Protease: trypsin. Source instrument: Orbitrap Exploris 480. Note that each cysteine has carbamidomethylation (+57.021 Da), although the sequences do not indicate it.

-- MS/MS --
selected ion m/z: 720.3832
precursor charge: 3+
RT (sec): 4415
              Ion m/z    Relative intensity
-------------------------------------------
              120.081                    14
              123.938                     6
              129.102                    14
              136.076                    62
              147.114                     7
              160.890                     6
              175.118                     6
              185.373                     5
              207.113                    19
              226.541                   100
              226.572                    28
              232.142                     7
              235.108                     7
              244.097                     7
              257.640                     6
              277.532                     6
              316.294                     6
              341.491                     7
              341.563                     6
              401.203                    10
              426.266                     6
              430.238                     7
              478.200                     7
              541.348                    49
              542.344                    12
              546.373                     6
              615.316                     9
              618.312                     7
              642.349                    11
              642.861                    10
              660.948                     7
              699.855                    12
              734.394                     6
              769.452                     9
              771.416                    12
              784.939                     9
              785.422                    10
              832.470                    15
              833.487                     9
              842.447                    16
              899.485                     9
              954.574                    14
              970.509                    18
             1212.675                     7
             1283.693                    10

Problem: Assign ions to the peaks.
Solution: 175.118 is y1, 232.142 is y2, 541.348 is y5, 769.452 is y7, 954.574 is y9, 1212.675 is y11, 1283.693 is y12, 642.349 is y12++, 784.939 is y15++, 235.108 is b2, 478.200 is b4, 832.470 is y16-H2O++, 207.113 is a2, 401.203 is internal-DLTA, 136.076 is imm Y

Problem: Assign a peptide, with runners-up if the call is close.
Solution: YAQDLTALAEEGKLDPVIGR
Estimated probability: 99%

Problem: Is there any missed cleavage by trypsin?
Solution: It contains 1, located after K13.

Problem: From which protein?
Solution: Clp R domain-containing protein (DAEQUDRAFT_677275, A0A165M262, Daedalea quercina), residues 178 to 197; it is shared, with other genes numbering 1.

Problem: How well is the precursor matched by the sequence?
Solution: From the calculated m/z, 720.3829, an error of +0.4 ppm follows.